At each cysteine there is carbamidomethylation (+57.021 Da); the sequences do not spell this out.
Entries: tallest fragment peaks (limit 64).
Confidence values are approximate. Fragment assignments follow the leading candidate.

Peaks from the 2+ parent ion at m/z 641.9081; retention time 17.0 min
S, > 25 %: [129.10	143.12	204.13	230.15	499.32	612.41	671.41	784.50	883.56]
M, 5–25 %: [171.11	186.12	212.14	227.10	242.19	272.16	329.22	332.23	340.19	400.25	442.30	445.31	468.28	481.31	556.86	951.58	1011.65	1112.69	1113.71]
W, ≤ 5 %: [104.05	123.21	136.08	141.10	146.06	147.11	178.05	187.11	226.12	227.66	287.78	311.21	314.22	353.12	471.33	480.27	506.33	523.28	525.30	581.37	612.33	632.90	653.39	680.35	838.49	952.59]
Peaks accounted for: 147.11 = y1 +K; 204.13 = y2 +G; 332.23 = y3 +K; 445.31 = y4 +L; 671.41 = y6 +PE; 784.50 = y7 +I; 883.56 = y8 +V; 1011.65 = y9 +K; 506.33 = y9(2+); 1112.69 = y10 +T; 556.86 = y10(2+); 171.11 = b2 +AV; 272.16 = b3 +T; 400.25 = b4 +K; 499.32 = b5 +V; 612.41 = b6 +I; 951.58 = b9 +PEL; 129.10 = y1-H2O; 186.12 = y2-H2O; 187.11 = y2-NH3; 314.22 = y3-H2O; 653.39 = y6-H2O; 481.31 = b5-H2O; 143.12 = a2; 471.33 = a5; 632.90 = precursor-H2O(2+); 212.14 = int(TK-H2O); 227.10 = int(PE); 230.15 = int(TK); 242.19 = int(LK); 311.21 = int(VTK-H2O); 329.22 = int(VTK); 340.19 = int(IPE); 442.30 = int(TKVI); 468.28 = int(PELK); 525.30 = int(PELKG)
What it could be:
1. AVTKVIPELKGK (0.99)
Modifications: none | Matched intensity: 92% | Bond coverage: 9 of 11 | Protein match: Glyceraldehyde-3-phosphate dehydrogenase, testis-specific (GAPDHS, O14556) | Precursor neutral mass: 1281.802 Da

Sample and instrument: The sample analysed here came from Homo sapiens. Sample details: material: ejaculated spermatozoa. enzyme=trypsin. Fragment ions were generated by HCD.